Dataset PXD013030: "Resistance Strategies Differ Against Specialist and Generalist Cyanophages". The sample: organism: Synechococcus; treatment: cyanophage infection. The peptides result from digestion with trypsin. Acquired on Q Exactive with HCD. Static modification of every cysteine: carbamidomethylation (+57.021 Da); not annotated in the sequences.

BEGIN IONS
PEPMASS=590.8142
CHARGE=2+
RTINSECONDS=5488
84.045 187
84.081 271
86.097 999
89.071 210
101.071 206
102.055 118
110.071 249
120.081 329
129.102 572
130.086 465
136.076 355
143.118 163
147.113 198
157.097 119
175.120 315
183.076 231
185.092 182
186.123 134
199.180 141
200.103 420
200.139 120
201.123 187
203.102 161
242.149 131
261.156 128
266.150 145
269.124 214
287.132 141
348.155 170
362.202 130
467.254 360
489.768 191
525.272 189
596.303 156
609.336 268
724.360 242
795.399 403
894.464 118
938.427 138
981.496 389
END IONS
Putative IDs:
1. TTPSVVAYTKN	90%
Chemical formula: C52H85N13O18; Calculated mass: 1179.6136 Da; Precursor error: +0.2 ppm; Share of listed intensity explained: 18%; Bond coverage: 5 of 10; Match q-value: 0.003; Measured neutral mass: 1179.614 Da; Peptide ends: one end was not made by the enzyme; Stretches of unproven order: P3-V6, K10-N11
Annotated peaks:
261.16: y2
362.20: y3
525.27: y4
596.30: y5
489.77: y9++
203.10: b2
185.09: b2-H2O
84.08: imm K-NH3
136.08: imm Y